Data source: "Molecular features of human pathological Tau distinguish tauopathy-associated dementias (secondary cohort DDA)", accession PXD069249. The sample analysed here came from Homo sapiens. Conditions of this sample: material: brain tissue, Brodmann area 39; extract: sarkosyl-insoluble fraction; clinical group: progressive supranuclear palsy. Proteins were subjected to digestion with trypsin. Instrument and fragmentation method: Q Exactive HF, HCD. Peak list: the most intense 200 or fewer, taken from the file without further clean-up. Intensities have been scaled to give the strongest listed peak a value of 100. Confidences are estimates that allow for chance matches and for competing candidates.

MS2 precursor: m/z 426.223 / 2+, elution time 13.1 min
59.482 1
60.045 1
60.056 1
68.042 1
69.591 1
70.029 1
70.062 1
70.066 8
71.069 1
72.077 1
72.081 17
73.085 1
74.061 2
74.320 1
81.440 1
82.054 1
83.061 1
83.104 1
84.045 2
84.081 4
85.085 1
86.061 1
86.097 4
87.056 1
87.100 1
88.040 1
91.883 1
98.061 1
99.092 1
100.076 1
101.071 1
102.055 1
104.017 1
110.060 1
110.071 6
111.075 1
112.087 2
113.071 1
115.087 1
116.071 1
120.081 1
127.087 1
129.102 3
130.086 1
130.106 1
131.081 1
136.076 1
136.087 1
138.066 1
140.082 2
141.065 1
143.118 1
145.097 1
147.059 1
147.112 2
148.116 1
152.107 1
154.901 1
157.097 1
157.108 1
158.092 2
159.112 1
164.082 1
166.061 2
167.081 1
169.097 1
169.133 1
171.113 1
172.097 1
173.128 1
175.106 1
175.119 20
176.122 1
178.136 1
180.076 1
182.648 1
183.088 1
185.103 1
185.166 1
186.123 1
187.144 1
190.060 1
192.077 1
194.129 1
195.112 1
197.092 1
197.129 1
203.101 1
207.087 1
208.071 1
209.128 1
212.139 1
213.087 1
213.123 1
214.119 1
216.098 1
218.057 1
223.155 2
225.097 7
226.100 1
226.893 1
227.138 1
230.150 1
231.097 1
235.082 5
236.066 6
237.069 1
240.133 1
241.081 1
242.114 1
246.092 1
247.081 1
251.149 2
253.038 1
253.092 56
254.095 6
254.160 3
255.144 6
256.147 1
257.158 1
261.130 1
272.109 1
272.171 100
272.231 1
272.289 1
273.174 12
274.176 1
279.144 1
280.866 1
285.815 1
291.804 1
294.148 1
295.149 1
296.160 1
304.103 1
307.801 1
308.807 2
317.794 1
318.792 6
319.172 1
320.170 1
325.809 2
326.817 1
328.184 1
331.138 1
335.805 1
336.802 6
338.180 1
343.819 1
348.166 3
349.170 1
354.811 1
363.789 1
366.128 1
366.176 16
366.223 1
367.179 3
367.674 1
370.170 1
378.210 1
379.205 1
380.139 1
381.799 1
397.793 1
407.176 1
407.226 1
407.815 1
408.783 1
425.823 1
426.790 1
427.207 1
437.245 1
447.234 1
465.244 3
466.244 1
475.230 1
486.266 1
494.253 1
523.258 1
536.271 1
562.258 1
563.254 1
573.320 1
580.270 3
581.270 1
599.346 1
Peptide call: DHIVDPR (secure, 99%)
Mods: none
Formula: C36H58N12O12
Calculated mass: 850.4297 Da
Explained intensity: 77%
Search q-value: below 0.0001
Source protein: Neurofascin (NFASC, O94856)
Position in protein: 50-56
Labelled peaks: 70.07 (immonium P); 71.07 (immonium P M+1); 72.08 (immonium V); 73.09 (immonium V M+1); 86.10 (immonium L/I); 87.10 (immonium L/I M+1); 88.04 (a1+); 110.07 (immonium H); 111.08 (immonium H M+1); 112.09 (immonium R-NH3); 157.11 (y1-H2O+); 158.09 (y1-NH3+); 175.12 (y1+); 176.12 (y1+ M+1); 213.09 (DP internal); 223.16 (HI-CO internal); 225.10 (a2+); 226.10 (a2+ M+1); 235.08 (b2-H2O+); 251.15 (HI internal); 253.09 (b2+); 254.10 (b2+ M+1); 254.16 (y2-H2O+); 255.14 (y2-NH3+); 256.15 (y2-NH3+ M+1); 272.17 (y2+); 273.17 (y2+ M+1); 274.18 (y2+ M+2); 328.18 (IVD internal); 338.18 (a3+); 348.17 (b3-H2O+); 349.17 (b3-H2O+ M+1); 366.18 (b3+); 367.18 (b3+ M+1); 370.17 (y3-NH3+); 447.23 (b4-H2O+); 465.24 (b4+); 466.24 (b4+ M+1); 486.27 (y4+); 562.26 (b5-H2O+); 580.27 (b5+); 581.27 (b5+ M+1); 599.35 (y5+)